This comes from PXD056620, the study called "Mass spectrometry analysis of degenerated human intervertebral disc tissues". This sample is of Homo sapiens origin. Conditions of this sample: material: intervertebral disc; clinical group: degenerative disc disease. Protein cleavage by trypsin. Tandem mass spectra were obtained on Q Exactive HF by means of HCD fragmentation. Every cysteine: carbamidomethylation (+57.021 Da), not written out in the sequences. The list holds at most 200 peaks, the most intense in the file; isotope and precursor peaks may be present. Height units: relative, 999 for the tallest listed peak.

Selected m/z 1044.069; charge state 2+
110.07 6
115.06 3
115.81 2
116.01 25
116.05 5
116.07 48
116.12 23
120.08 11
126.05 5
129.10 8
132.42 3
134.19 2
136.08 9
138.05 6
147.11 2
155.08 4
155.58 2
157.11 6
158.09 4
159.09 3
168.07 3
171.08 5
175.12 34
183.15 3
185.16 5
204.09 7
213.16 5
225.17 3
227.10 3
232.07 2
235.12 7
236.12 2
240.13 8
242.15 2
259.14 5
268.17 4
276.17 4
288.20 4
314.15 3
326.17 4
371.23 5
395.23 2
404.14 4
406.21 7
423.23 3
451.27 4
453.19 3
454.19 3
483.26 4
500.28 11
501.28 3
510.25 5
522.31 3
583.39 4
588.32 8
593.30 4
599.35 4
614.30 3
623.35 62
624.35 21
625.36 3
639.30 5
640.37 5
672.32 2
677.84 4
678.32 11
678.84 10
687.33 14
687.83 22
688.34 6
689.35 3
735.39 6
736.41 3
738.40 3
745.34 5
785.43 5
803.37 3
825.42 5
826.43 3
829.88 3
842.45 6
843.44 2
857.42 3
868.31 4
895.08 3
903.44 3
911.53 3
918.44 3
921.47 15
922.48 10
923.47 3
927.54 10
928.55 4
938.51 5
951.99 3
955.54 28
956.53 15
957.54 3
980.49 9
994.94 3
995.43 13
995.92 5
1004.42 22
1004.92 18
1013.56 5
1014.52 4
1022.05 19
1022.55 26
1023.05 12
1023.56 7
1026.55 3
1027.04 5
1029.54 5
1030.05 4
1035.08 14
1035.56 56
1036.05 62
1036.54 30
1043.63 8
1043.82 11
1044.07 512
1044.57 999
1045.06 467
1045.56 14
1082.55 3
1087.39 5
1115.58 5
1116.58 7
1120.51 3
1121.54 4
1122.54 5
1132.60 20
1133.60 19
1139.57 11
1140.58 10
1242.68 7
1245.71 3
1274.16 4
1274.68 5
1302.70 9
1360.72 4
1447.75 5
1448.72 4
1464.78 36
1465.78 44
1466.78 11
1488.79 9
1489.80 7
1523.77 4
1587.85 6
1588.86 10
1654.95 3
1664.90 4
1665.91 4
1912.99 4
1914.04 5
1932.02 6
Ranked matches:
  RITEVWGIPSPIDTVFTR - very strong, 99%
Chemical formula: C96H151N25O27
Protein match: Proteoglycan 4 (PRG4, Q92954)
Location: 1184-1201
Organism: Homo sapiens
Neutral mass: 2086.123 Da
Order taken from the database: R1-E4, S10-D13
Labelled peaks: imm. F = 120.08 | y1-H2O = 157.11 | y1-NH3 = 158.09 | imm. W = 159.09 | y1 = 175.12 | y2-NH3 = 259.14 | GIP internal = 268.17 | y2 = 276.17 | PID internal = 326.17 | IPSP internal = 395.23 | y3-NH3 = 406.21 | y3 = 423.23 | b4-NH3 = 483.26 | b4 = 500.28 | y4 = 522.31 | b5 = 599.35 | y5 = 623.35 | y5 13C = 624.35 | y5 13C2 = 625.36 | b6 = 785.43 | b7-NH3 = 825.42 | b7-NH3 13C = 826.43 | b7 = 842.45 | a8 = 927.54 | a8 13C = 928.55 | b8-NH3 = 938.51 | b8 = 955.54 | b8 13C = 956.53 | b8 13C2 = 957.54 | y9 = 1035.56 | y10-NH3 = 1115.58 | y10 = 1132.60 | y10 13C = 1133.60 | y12 = 1302.70 | b13-NH3 = 1447.75 | b13 = 1464.78 | b13 13C = 1465.78 | b13 13C2 = 1466.78 | y13 = 1488.79 | y13 13C = 1489.80 | y14 = 1587.85 | y14 13C = 1588.86 | b15 = 1664.90 | b15 13C = 1665.91